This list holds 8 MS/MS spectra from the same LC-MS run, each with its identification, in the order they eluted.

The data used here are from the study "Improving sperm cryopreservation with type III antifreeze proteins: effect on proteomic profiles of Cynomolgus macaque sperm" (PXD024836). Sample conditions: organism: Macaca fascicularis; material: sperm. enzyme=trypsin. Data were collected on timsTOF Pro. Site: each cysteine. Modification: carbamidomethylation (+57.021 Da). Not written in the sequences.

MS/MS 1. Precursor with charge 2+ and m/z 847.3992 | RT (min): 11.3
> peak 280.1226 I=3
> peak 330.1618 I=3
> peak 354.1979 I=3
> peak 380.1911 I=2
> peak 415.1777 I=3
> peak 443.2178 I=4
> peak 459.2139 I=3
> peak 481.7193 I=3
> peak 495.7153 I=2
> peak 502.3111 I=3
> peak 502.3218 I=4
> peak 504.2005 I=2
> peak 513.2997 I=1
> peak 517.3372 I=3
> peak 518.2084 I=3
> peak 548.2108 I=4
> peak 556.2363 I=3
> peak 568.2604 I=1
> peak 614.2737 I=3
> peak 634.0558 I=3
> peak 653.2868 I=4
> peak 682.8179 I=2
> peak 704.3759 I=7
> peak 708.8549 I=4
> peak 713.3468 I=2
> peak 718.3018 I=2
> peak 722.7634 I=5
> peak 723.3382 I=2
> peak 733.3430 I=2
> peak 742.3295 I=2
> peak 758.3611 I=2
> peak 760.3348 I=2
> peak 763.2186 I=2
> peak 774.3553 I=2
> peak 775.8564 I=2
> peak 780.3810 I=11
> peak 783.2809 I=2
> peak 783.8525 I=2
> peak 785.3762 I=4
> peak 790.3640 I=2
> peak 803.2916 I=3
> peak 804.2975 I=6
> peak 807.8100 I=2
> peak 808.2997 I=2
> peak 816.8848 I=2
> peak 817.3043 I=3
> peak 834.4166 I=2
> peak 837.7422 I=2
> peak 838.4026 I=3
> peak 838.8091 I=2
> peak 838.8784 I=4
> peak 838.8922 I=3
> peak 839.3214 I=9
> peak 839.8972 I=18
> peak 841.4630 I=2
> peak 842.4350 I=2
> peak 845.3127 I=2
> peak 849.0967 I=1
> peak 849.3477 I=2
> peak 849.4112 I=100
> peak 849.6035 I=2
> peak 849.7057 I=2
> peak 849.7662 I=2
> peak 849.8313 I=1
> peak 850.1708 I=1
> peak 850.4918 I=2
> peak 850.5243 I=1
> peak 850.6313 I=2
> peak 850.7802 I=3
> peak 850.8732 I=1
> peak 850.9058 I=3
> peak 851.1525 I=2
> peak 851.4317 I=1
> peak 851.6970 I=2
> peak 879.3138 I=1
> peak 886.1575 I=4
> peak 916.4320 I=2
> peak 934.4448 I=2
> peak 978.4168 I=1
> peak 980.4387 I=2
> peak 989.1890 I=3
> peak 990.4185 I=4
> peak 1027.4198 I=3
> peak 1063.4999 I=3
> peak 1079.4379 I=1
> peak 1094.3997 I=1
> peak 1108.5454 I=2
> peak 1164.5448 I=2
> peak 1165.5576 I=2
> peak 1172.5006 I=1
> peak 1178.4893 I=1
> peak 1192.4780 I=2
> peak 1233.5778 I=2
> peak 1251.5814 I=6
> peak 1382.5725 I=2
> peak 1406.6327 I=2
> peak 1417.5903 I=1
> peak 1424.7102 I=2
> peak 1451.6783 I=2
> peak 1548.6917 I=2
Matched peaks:
502.3218: y4
704.3759: y6 +SD
934.4448: y8 +TE
1063.4999: y9 +E
1164.5448: y10 +T
1251.5814: y11 +S
1451.6783: y13 +AE
443.2178: b4
760.3348: b7 +STE
990.4185: b9 +TE
495.7153: b9++
1192.4780: b11 +SD
653.2868: b12++ +L
774.3553: b14++ +EL
916.4320: y8-H2O
459.2139: y8-NH3++
1233.5778: y11-H2O
1548.6917: y14-NH3
614.2737: b6-NH3
742.3295: b7-H2O
1417.5903: b13-NH3
838.4026: p-H2O++
838.8922: p-NH3++
1165.5576: y10 isotope
Peptide call: KNAESTETESDLELK [very high]
Chemical formula: C69H116N18O31 | Mass error: -12.7 ppm | Bond coverage: 9 of 14

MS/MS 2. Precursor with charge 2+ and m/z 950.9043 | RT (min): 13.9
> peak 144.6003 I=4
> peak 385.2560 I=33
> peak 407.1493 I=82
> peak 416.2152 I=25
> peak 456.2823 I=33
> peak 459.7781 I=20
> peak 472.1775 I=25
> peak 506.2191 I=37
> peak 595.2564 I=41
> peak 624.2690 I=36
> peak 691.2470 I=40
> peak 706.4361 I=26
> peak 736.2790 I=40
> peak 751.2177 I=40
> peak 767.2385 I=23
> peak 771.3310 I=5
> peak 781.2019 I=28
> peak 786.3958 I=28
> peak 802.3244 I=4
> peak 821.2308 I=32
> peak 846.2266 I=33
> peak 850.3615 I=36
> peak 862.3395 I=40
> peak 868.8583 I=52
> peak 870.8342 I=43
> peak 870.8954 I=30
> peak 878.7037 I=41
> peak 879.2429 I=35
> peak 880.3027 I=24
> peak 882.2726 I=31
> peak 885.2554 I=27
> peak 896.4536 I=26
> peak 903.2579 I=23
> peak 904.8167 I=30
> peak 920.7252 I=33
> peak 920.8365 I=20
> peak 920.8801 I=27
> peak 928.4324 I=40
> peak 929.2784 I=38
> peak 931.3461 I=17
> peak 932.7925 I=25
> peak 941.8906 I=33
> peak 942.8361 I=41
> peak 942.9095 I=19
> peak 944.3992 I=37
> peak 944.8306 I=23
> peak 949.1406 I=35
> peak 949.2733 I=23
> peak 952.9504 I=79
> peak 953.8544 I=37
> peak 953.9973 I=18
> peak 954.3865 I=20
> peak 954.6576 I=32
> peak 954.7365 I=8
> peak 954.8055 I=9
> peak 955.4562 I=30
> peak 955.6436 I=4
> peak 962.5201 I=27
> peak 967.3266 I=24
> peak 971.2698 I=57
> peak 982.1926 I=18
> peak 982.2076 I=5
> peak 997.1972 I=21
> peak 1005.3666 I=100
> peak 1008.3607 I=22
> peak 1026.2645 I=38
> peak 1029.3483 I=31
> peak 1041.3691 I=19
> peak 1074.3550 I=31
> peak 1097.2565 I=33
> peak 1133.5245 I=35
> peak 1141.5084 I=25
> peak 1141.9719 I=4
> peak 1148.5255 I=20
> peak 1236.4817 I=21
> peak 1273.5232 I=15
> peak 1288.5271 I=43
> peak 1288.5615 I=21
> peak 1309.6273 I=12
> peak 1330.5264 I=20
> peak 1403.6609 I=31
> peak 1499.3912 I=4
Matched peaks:
385.2560: y3 +PLR
456.2823: y4 +A
896.4536: y8
1148.5255: y10 +HD
407.1493: b3 +ENY
506.2191: b4 +V
1005.3666: b8
1330.5264: b11 +PNN
941.8906: p-H2O++
Peptide call: ENYVSCHDPNNDAPLR [high]
Chemical formula: C78H117N25O29S | Mass error: -12.1 ppm | Bond coverage: 7 of 15

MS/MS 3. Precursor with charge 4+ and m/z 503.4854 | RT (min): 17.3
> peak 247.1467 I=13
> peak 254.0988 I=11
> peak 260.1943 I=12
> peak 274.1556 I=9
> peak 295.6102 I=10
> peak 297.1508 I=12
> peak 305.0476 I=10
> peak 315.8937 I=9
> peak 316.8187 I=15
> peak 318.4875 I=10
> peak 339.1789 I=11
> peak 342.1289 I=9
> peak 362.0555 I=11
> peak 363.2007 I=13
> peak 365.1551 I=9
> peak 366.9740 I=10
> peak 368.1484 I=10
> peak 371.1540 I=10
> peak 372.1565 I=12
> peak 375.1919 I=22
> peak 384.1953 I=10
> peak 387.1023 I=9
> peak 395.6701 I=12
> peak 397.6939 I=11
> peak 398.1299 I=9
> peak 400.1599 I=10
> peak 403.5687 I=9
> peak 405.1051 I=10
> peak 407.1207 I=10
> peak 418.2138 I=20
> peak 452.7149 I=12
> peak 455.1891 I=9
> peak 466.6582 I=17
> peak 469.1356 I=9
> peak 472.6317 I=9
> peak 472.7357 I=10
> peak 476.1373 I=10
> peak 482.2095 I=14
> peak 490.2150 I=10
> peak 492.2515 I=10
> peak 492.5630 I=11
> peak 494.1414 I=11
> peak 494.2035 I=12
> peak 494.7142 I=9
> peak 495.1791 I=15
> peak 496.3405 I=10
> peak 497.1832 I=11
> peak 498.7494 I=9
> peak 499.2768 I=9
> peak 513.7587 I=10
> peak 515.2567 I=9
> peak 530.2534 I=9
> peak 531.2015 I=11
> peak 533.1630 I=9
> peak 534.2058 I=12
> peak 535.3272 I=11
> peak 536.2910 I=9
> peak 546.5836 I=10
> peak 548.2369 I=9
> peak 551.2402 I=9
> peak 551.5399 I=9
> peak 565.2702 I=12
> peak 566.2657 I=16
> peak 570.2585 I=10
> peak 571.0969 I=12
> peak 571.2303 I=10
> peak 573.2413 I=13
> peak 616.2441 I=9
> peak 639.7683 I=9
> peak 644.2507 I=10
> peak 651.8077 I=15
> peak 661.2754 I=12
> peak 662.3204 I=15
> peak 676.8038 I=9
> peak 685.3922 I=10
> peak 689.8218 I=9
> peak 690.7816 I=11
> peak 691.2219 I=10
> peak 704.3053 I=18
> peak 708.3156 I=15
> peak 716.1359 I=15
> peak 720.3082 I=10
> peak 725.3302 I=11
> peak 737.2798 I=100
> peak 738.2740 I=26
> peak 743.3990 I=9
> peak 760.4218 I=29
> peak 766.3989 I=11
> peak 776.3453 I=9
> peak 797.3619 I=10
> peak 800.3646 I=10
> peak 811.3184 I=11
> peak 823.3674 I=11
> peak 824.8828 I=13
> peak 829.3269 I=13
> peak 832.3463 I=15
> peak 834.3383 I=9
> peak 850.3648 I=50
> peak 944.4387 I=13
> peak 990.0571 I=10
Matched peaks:
375.1919: y3 +EAR
490.2150: y4 +D
737.2798: y6 +SC
850.3648: y7 +L
551.2402: y9++ +NH
776.3453: y13++
824.8828: y14++ +P
363.2007: b3 +AKY
832.3463: y7-H2O
397.6939: b7-NH3++
Peptide call: AKYPHDVVNHLSCDEAR [high]
Chemical formula: C85H131N27O28S | Mass error: -12.5 ppm | Bond coverage: 7 of 16

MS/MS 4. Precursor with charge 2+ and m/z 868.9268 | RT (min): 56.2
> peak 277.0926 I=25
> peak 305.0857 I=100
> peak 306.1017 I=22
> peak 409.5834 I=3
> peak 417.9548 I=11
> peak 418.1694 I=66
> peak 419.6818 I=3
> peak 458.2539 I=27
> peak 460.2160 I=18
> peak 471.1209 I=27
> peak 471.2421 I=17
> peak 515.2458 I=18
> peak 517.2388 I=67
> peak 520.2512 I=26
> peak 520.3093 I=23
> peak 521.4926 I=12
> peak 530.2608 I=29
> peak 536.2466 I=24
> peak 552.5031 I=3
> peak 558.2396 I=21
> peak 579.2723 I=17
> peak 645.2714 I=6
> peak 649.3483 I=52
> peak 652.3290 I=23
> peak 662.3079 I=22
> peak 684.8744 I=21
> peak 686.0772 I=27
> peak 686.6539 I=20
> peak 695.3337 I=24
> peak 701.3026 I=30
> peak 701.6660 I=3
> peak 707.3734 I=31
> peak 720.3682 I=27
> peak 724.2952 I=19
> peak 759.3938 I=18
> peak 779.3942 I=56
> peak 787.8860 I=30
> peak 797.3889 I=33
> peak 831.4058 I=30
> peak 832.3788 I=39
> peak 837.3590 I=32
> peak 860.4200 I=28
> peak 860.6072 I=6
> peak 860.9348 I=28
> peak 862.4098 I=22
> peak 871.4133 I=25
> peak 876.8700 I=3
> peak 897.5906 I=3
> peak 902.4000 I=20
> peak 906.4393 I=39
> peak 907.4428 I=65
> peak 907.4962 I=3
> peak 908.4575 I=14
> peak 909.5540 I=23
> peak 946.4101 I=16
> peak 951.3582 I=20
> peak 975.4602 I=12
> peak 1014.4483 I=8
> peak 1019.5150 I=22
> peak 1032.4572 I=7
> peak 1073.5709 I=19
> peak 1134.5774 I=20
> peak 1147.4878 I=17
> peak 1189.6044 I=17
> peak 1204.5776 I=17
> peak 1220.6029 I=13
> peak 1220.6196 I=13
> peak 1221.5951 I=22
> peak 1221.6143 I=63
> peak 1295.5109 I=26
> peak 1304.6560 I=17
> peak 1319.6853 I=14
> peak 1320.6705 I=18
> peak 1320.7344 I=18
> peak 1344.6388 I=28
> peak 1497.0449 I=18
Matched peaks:
458.2539: y4
906.4393: y8
1019.5150: y9 +L
1220.6196: y11 +SN
1319.6853: y12 +V
305.0857: b3 +SGC
418.1694: b4 +I
517.2388: b5 +V
831.4058: b8 +SNL
787.8860: y14-H2O++
701.3026: b7-NH3
1014.4483: b10-NH3
277.0926: a3
860.4200: p-NH3++
460.2160: internal-CIVS
Peptide call: SGCIVSNLAEFTVDPK [high]
Chemical formula: C75H121N19O26S | Mass error: -3.5 ppm | Bond coverage: 6 of 15

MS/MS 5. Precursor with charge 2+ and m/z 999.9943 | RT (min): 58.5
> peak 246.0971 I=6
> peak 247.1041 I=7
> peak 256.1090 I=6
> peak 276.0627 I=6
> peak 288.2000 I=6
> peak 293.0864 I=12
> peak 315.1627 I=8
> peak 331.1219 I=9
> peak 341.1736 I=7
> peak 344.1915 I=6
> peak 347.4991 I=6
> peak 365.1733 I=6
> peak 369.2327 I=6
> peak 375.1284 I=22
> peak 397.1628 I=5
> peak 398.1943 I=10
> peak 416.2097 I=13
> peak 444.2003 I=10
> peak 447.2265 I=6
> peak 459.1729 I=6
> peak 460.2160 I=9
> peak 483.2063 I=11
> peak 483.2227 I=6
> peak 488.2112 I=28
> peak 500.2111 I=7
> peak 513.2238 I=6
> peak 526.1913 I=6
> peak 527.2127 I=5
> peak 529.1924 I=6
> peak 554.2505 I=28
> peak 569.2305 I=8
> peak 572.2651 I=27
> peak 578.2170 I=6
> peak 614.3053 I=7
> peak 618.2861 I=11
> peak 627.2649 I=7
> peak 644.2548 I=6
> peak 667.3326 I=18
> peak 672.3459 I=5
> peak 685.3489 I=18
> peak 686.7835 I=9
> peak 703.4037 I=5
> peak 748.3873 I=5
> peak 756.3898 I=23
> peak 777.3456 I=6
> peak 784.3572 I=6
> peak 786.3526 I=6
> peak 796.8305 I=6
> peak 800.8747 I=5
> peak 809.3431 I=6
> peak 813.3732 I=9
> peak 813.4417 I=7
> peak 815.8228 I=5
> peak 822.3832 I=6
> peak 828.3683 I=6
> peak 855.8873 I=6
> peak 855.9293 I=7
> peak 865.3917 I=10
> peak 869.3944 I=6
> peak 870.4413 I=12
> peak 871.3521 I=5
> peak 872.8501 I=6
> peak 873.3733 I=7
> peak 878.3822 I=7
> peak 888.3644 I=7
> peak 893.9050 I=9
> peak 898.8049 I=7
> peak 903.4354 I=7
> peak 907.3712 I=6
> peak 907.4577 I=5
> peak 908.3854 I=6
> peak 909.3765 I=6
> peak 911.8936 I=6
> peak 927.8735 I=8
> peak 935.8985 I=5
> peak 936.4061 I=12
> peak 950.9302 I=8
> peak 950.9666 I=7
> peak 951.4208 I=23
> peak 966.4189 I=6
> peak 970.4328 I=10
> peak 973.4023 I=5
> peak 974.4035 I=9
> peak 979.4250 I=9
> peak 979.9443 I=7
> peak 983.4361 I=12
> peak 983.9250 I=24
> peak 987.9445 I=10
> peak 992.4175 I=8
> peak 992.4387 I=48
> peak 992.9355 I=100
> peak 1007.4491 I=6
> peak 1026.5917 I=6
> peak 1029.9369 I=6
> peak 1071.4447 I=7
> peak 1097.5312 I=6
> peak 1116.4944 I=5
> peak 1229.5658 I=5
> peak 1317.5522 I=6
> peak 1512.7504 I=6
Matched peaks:
288.2000: y2 +IR
1026.5917: y9
756.3898: y13++
870.4413: y15++ +DL
375.1284: b3 +VCD
488.2112: b4 +L
813.3732: b7 +PLD
973.4023: b8 +C
813.4417: y7-NH3
460.2160: a4
Peptide call: VCDLPLDCPVQDVTVIR [high]
Chemical formula: C85H143N23O28S2 | Mass error: -8.7 ppm | Bond coverage: 6 of 16

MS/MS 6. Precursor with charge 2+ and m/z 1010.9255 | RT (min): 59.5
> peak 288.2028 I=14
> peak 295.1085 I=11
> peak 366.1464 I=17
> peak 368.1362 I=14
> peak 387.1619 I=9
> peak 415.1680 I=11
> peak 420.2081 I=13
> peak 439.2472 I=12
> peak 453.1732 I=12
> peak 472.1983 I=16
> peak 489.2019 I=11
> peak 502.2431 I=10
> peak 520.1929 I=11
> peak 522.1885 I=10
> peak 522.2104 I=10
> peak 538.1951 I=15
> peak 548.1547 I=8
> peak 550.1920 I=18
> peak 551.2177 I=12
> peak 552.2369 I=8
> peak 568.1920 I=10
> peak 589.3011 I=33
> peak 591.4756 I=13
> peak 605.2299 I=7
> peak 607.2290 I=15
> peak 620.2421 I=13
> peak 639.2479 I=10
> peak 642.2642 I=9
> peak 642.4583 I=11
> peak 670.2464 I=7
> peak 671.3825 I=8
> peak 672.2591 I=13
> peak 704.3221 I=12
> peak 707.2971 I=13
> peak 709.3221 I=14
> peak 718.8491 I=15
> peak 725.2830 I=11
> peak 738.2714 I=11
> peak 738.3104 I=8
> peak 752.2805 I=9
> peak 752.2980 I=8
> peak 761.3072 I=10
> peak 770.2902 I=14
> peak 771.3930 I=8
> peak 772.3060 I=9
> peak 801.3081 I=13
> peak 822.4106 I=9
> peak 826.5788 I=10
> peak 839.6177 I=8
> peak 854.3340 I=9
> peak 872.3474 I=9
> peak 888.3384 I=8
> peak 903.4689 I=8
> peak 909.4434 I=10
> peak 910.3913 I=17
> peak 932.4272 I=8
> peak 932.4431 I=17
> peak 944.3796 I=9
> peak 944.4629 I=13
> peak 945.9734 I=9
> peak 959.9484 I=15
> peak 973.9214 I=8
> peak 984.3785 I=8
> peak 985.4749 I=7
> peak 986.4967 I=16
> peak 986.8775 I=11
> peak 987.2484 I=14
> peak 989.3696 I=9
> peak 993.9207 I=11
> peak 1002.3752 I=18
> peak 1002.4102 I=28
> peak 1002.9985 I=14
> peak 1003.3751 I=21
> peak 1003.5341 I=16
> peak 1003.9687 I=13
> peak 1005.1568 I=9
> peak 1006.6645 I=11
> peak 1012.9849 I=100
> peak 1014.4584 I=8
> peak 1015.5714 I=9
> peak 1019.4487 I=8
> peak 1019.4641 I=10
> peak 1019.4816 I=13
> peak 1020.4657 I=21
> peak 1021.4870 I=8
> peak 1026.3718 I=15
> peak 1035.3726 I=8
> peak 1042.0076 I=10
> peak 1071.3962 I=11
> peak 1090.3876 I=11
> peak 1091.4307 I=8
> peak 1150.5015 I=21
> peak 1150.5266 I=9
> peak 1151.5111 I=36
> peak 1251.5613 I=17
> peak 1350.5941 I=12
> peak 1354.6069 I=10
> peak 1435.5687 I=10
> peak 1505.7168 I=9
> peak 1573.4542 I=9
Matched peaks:
288.2028: y2 +LR
589.3011: y4 +DW
932.4431: y7 +DDI
1019.4816: y8 +S
1150.5266: y9 +M
1251.5613: y10 +T
366.1464: b3 +MAY
453.1732: b4 +S
770.2902: b7 +DTT
1002.3752: b9 +TM
550.1920: b5-H2O
752.2980: b7-H2O
984.3785: b9-H2O
1071.3962: b10-H2O
1002.4102: p-NH3++
1003.3751: b9 isotope
Peptide call: MAYSDTTTMSDDIDWLR [very high]
Chemical formula: C85H129N21O32S2 | Mass error: -9.4 ppm | Bond coverage: 8 of 16

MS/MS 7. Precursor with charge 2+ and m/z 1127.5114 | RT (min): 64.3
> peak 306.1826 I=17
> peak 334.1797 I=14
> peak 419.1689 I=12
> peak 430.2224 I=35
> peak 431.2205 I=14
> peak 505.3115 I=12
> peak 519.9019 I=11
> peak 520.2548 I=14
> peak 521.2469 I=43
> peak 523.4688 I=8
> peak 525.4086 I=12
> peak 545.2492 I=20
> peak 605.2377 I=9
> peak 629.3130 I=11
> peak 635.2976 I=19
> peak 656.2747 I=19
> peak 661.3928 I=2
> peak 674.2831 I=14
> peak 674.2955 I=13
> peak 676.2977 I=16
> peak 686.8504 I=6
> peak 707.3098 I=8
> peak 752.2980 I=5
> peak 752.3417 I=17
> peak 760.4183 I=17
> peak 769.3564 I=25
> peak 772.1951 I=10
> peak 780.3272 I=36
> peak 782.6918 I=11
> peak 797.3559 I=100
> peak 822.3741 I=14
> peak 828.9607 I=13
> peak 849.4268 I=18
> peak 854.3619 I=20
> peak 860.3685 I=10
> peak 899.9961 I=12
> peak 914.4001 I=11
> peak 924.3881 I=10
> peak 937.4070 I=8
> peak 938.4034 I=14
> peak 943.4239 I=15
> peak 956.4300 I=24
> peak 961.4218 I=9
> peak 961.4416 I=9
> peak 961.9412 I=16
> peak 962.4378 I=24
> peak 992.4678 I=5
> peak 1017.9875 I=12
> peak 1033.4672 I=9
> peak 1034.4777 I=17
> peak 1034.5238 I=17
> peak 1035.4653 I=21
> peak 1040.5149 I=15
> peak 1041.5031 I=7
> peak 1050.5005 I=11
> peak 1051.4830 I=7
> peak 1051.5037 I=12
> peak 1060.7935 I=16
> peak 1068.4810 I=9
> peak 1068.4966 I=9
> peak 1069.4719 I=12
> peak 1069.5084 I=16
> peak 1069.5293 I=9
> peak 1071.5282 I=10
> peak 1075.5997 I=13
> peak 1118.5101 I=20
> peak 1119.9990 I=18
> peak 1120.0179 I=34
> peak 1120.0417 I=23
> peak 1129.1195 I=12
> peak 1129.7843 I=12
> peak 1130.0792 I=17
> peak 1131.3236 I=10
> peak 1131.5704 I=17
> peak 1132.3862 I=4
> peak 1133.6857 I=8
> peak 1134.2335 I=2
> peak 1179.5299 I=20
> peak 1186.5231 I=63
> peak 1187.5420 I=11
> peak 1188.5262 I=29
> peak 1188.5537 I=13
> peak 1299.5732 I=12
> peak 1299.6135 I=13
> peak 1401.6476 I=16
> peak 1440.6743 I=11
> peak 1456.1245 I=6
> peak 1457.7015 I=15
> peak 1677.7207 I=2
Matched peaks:
430.2224: y4
545.2492: y5 +D
674.2955: y6 +E
860.3685: y7 +W
961.4218: y8 +T
1186.5231: y10 +PQ
1299.6135: y11 +L
1457.7015: y13 +GT
334.1797: b3 +GYI
520.2548: b4 +W
797.3559: b6 +NY
854.3619: b7 +G
1068.4966: b9 +TL
656.2747: y6-H2O
943.4239: y8-H2O
1440.6743: y13-NH3
780.3272: b6-NH3
937.4070: b8-H2O
938.4034: b8-NH3
1050.5005: b9-H2O
1051.4830: b9-NH3
306.1826: a3
769.3564: a6
1040.5149: a9
1118.5101: p-H2O++
1051.5037: b9-H2O isotope
Peptide call: GYIWNYGTLPQTWEDPGEK [very high]
Chemical formula: C105H144N24O32 | Mass error: -13.1 ppm | Bond coverage: 11 of 18

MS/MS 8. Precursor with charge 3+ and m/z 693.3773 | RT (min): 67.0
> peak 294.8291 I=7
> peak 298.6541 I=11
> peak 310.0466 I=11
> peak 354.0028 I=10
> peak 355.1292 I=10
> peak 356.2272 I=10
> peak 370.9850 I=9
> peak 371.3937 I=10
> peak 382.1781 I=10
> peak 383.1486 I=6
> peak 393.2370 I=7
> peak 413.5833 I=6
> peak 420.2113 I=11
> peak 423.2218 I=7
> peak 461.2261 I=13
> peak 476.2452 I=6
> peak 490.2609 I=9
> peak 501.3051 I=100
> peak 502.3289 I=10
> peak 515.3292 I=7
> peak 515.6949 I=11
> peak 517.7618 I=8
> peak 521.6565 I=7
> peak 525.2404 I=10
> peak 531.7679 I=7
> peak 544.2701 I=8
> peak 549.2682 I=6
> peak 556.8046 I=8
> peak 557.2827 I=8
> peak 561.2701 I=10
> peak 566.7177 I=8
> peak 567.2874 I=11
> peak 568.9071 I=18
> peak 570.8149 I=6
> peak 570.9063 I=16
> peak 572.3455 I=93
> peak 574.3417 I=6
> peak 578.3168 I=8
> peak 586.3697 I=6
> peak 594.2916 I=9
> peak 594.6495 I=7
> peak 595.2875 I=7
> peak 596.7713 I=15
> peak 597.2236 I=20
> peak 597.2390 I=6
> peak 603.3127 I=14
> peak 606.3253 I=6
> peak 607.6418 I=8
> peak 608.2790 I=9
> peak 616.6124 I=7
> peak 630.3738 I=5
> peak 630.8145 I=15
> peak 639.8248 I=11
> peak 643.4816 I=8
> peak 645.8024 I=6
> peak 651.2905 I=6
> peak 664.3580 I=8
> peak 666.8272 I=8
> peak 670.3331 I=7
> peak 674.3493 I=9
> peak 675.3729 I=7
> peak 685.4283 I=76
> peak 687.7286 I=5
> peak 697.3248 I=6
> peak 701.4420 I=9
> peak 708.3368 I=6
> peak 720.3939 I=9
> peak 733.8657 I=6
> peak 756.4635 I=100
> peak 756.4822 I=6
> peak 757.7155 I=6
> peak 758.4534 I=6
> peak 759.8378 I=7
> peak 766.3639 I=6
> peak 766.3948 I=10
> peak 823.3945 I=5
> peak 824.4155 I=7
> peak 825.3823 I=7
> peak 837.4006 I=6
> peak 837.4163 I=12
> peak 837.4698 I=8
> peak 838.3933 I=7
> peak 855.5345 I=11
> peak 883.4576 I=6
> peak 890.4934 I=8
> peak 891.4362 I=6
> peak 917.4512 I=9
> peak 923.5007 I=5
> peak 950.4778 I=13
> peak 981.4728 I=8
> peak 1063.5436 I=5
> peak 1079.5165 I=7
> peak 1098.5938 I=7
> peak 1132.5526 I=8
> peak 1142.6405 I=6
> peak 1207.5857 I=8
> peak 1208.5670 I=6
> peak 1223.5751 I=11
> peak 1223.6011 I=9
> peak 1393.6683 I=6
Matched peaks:
501.3051: y5
572.3455: y6 +A
685.4283: y7 +I
756.4635: y8 +A
855.5345: y9 +V
603.3127: b5
766.3639: b6 +Y
837.4163: b7 +A
950.4778: b8 +L
1079.5165: b9 +E
1223.6011: b11 +GS
1393.6683: b13 +VA
356.2272: y3-NH3
423.2218: b4-NH3
531.7679: b9-NH3++
Peptide call: DKPVYYALEGSVAIAGAVVR [high]
Chemical formula: C95H152N24O28 | Mass error: -5.2 ppm | Bond coverage: 10 of 19